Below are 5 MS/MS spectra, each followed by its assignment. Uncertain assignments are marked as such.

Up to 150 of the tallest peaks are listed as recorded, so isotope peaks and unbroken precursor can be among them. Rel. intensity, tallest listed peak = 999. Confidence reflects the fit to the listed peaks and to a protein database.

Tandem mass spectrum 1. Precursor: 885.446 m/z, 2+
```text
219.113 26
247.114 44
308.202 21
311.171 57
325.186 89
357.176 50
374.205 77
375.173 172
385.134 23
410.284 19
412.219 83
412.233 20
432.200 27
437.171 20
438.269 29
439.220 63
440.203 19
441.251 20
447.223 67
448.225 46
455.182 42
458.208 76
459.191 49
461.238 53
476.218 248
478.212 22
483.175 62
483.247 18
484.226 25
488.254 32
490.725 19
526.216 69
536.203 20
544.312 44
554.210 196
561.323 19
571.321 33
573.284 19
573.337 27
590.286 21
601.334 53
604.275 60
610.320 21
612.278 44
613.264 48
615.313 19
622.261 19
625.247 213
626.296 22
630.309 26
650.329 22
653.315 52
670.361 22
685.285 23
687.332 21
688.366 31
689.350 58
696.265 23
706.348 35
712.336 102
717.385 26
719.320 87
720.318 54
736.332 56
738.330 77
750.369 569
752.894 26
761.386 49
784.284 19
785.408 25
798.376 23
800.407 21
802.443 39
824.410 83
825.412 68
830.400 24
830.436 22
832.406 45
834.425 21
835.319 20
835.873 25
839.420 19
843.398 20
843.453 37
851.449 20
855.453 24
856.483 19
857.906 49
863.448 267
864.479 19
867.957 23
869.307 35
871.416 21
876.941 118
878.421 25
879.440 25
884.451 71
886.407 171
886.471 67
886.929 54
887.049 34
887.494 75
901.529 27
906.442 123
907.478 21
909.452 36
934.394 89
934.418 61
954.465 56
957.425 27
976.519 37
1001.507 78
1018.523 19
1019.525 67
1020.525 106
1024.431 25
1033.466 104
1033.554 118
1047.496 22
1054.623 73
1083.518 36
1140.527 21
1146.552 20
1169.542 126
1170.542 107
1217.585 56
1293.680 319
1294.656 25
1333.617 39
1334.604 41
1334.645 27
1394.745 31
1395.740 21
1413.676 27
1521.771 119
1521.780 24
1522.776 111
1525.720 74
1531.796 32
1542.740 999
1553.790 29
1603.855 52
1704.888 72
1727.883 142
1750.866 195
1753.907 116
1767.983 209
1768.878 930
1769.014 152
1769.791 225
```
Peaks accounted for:
| m/z | ion |
|---|---|
| 439.220 | y3 +YEK |
| 653.315 | y5 +DV |
| 750.369 | y6 +P |
| 863.448 | y7 +I |
| 976.519 | y8 +I |
| 1033.554 | y9 +G |
| 1293.680 | y11 +PY |
| 1394.745 | y12 +T |
| 247.114 | b2 +M(+15.99)V |
| 375.173 | b3 +Q |
| 476.218 | b4 +T |
| 736.332 | b6 +PY |
| 906.442 | b8 +GI |
| 1019.525 | b9 +I |
| 689.350 | y12-NH3++ |
| 752.894 | y13-H2O++ |
| 1603.855 | y14-H2O |
| 311.171 | b3-CH4SO |
| 412.219 | b4-CH4SO |
| 458.208 | b4-H2O |
| 459.191 | b4-NH3 |
| 719.320 | b6-NH3 |
| 1001.507 | b9-H2O |
| 219.113 | a2 |
| 448.225 | a4 |
| 1768.878 | parent |
| 544.312 | PYGII internal |
| 720.318 | b6-NH3 iso1 |
| 1020.525 | b9 iso1 |
| 1395.740 | y12 iso1 |
Peptide: M(+15.99)VQTPYGIIPDVYEK with an M+1 precursor
Probability: 0.99

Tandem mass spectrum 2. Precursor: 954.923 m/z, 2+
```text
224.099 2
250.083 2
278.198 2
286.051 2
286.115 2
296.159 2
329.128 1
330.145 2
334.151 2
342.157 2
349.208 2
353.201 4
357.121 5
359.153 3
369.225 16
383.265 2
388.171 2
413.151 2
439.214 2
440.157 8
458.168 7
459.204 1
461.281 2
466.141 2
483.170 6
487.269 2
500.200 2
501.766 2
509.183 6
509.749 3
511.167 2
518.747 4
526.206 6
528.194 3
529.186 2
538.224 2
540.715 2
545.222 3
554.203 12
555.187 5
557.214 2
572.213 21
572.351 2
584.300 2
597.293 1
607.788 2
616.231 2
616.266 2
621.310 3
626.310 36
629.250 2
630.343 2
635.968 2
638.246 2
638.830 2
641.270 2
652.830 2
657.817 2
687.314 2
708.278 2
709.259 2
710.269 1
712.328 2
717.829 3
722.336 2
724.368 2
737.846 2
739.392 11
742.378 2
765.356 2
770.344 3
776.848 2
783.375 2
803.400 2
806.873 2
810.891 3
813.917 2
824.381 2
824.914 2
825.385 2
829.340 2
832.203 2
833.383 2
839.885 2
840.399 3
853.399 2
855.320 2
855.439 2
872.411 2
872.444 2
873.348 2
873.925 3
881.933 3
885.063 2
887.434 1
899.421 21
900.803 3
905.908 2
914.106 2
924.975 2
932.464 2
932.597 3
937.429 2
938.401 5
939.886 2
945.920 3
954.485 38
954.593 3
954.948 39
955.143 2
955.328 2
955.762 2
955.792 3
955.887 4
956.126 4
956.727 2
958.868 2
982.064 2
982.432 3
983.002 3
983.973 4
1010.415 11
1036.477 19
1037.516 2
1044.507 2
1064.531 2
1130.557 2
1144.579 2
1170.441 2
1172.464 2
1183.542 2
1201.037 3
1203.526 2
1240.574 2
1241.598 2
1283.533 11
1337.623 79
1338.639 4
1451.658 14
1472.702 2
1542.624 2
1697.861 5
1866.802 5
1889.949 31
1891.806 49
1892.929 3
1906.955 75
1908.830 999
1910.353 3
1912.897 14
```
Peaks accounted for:
| m/z | ion |
|---|---|
| 369.225 | y3 +PPR |
| 626.310 | y5 +PC(+57.02) |
| 739.392 | y6 +L |
| 899.421 | y7 +C(+57.02) |
| 1036.477 | y8 +H |
| 518.747 | y8++ |
| 1183.542 | y9 +F |
| 1240.574 | y10 +G |
| 1337.623 | y11 +P |
| 1451.658 | y12 +N |
| 357.121 | b3 +C(+57.02)VN(-17.03) |
| 458.168 | b4 +T |
| 572.213 | b5 +N |
| 873.348 | b8 +PGF |
| 1010.415 | b9 +H |
| 1170.441 | b10 +C(+57.02) |
| 1283.533 | b11 +L |
| 717.829 | y12-NH3++ |
| 440.157 | b4-H2O |
| 554.203 | b5-H2O |
| 555.187 | b5-NH3 |
| 708.278 | b7-H2O |
| 709.259 | b7-NH3 |
| 329.128 | a3 |
| 945.920 | parent-H2O++ |
| 1908.830 | parent |
| 710.269 | b7-NH3 iso1 |
Peptide: C(+57.02)VN(-17.03)TNPGFHC(+57.02)LPC(+57.02)PPR
Probability: 0.35

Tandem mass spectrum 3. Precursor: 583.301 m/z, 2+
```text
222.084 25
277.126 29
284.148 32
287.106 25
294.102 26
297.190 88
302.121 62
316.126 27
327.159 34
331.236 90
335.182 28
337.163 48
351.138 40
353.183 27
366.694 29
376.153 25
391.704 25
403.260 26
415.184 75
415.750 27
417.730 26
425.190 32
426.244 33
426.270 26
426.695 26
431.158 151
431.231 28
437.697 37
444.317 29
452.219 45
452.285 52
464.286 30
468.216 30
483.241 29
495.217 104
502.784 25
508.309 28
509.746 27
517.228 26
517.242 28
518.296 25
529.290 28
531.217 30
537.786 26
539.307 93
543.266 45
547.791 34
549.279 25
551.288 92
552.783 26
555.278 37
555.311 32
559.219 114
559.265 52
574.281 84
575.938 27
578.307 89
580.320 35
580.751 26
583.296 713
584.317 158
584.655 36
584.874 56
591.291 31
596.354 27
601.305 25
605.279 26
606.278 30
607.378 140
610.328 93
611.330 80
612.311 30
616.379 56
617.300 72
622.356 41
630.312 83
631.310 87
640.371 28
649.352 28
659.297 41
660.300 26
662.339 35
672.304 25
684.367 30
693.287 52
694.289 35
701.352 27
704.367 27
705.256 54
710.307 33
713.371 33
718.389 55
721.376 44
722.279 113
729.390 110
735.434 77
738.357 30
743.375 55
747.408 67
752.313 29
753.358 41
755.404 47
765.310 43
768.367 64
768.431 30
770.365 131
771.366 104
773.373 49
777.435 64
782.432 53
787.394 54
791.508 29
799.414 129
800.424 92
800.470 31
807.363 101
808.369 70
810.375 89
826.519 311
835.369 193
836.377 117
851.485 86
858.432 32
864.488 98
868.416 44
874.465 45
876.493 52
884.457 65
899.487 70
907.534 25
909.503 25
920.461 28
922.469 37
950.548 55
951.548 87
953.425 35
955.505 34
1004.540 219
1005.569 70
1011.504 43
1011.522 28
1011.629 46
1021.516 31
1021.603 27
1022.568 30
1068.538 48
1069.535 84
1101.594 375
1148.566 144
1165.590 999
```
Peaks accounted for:
| m/z | ion |
|---|---|
| 331.236 | y3 +LAK |
| 444.317 | y4 +L |
| 607.378 | y5 +Y |
| 735.434 | y6 +Q |
| 864.488 | y7 +E |
| 1011.504 | y8 +M(+15.99) |
| 1068.538 | y9 +G |
| 302.121 | b3 +PGM(+15.99) |
| 431.158 | b4 +E |
| 559.219 | b5 +Q |
| 722.279 | b6 +Y |
| 835.369 | b7 +L |
| 1004.540 | y9-CH4SO |
| 495.217 | b5-CH4SO |
| 705.256 | b6-NH3 |
| 771.366 | b7-CH4SO |
| 694.289 | a6 |
| 583.296 | parent++ |
| 1165.590 | parent |
| 836.377 | b7 iso1 |
Peptide: PGM(+15.99)EQYLLAK
Probability: 0.99

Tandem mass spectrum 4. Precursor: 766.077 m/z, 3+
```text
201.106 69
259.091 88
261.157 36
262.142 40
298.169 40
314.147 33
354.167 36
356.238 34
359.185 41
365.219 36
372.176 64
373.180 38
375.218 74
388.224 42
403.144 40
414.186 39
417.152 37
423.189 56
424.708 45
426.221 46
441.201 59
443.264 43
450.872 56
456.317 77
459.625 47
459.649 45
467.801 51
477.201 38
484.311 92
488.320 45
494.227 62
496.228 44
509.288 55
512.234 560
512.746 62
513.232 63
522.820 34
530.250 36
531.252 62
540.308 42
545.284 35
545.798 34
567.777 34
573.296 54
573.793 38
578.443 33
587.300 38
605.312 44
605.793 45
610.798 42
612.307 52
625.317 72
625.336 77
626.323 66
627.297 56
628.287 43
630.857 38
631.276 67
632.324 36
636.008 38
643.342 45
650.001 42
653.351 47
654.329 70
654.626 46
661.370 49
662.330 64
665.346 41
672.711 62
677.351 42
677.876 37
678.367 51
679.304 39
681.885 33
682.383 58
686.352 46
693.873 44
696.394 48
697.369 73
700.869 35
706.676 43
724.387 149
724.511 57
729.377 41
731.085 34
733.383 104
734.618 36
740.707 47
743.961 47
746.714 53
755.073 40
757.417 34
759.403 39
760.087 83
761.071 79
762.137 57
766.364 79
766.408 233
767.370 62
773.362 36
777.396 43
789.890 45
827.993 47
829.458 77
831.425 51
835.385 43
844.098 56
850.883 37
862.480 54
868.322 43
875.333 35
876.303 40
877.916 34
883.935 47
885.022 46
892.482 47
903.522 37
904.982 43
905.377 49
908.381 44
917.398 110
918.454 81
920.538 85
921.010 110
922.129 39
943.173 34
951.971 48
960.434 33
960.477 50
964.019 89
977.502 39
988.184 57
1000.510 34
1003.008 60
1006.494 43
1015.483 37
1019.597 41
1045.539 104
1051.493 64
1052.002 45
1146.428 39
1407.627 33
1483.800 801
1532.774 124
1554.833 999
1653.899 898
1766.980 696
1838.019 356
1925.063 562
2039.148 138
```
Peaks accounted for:
| m/z | ion |
|---|---|
| 262.142 | y2 +DK |
| 375.218 | y3 +I |
| 903.522 | y8 |
| 693.873 | y12++ |
| 1483.800 | y13 +P |
| 1554.833 | y14 +A |
| 1653.899 | y15 +V |
| 1766.980 | y16 +L |
| 1838.019 | y17 +A |
| 1925.063 | y18 +S |
| 259.091 | b2 +EE |
| 372.176 | b3 +L |
| 530.250 | b5 +SA |
| 643.342 | b6 +L |
| 697.369 | b13++ |
| 904.982 | b17++ |
| 443.264 | y8-H2O++ |
| 733.383 | y13-H2O++ |
| 354.167 | b3-H2O |
| 441.201 | b4-H2O |
| 512.234 | b5-H2O |
| 625.317 | b6-H2O |
| 724.387 | b7-H2O |
| 892.482 | b9-H2O |
| 760.087 | parent-H2O+++ |
Peptide: EELSALVAPAFAH(+57.02)TSQVLIDK
Probability: 0.65

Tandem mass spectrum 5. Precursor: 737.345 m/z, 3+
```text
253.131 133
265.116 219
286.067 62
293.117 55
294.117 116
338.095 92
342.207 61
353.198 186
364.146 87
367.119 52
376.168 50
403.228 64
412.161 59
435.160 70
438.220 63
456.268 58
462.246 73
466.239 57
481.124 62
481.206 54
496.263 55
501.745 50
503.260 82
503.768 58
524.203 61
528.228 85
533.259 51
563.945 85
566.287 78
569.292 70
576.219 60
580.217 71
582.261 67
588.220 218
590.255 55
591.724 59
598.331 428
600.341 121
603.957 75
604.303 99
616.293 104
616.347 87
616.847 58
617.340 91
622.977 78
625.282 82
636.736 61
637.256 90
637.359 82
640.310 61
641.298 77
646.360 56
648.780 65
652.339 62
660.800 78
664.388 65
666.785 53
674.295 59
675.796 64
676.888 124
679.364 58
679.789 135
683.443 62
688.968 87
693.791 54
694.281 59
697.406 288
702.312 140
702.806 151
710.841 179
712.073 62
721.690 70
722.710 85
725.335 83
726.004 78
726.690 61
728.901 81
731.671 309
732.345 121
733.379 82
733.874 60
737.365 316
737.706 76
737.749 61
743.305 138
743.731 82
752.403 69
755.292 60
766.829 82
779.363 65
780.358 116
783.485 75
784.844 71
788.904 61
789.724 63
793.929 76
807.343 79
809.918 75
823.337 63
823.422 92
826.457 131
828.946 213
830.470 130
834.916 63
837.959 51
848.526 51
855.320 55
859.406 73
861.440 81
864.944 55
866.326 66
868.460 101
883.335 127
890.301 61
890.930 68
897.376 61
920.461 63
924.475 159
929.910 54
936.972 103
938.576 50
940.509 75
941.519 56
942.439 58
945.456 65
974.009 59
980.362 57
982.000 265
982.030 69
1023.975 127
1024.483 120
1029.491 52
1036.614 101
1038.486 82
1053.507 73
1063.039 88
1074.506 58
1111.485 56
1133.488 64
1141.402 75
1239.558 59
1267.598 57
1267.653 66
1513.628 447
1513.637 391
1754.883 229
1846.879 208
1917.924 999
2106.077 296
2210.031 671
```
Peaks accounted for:
| m/z | ion |
|---|---|
| 253.131 | y2 +PH |
| 598.331 | y5 +FVV |
| 697.406 | y6 +V |
| 1846.879 | y15 |
| 1917.924 | y16 +A |
| 1023.975 | y17++ +E |
| 293.117 | b2 +YE |
| 364.146 | b3 +A |
| 588.220 | b9++ |
| 636.736 | b10++ +P |
| 1513.628 | b12 +LQ |
| 929.910 | b15++ +VFV |
| 265.116 | a2 |
| 731.671 | parent-NH3+++ |
| 2210.031 | parent |
| 1024.483 | y17++ iso1 |
Peptide: YEADEWDHEPLQVFVVPH
Probability: 0.55

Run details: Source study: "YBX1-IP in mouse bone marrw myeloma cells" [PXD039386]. The sample under study is from Mus musculus. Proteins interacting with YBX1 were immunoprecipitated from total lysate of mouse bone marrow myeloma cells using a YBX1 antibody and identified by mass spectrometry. Proteins were cut into peptides with trypsin. Acquisition: CID on Q Exactive HF.